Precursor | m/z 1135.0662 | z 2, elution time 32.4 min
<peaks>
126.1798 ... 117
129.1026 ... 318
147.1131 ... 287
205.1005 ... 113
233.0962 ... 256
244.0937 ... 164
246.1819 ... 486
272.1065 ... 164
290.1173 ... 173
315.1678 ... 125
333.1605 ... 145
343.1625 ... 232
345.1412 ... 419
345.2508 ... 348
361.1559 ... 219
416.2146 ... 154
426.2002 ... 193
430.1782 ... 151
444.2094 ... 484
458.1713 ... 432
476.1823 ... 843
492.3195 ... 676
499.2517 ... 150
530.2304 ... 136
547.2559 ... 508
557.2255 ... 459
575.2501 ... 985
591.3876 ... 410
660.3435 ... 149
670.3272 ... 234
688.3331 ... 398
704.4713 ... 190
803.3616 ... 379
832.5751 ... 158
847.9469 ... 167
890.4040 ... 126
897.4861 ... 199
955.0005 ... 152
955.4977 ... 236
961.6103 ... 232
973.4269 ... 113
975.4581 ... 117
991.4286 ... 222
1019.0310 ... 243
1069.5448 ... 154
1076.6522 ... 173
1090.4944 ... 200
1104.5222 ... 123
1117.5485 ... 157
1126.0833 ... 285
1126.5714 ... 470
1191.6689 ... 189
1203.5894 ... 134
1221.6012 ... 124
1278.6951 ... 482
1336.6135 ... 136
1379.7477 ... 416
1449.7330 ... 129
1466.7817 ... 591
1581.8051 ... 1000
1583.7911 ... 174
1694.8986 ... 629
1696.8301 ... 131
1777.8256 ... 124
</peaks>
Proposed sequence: MTGADVIDSTSDDEKIVFVVK (secure)
Modified residues: none | Formula: C98H161N23O36S | Calculated mass: 2268.1195 Da | Share of listed intensity explained: 75% | Bond coverage: 19 of 20 | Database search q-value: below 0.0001 | Source protein: Probable transcription termination protein NusA (nusA, Q6LXI5) | Location: 19-39 | Species: Methanococcus maripaludis | Observed mass: 2268.118 Da | Order not fixed by the main ion series: none
Peaks accounted for: y1-H2O (129.10), y1 (147.11), a2 (205.10), b2 (233.10), internal GAD (244.09), y2 (246.18), b3-H2O (272.11), b3 (290.12), a4 (333.16), internal GADV (343.16), internal TGAD (345.14), y3 (345.25), b4 (361.16), b5-H2O (458.17), b5 (476.18), y4 (492.32), a6 (547.26), b6 (575.25), y5 (591.39), a7 (660.34), b7-H2O (670.33), b7 (688.33), y6 (704.47), b8 (803.36), y7 (832.58), y15++ (847.95), b9 (890.40), y16++ (897.49), y17++ (955.00), y17++ isotope (955.50), y8 (961.61), b10-H2O (973.43), y19++ (1019.03), y20++ (1069.54), y10 (1191.67), y11 (1278.70), y12 (1379.75), y13 (1466.78), y14 (1581.81), y15 (1694.90), b17 (1777.83)

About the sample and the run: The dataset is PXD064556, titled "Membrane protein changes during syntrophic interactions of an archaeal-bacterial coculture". Species listed for the study: Nitratidesulfovibrio vulgaris str. Hildenborough and Methanococcus maripaludis S2. Sample conditions: treatment: monoculture; material: whole cells; medium: CCMA medium, anaerobic, 37 °C; time: stationary phase. Proteins were digested with trypsin. Fragmentation by HCD; spectra measured on Orbitrap Exploris 480.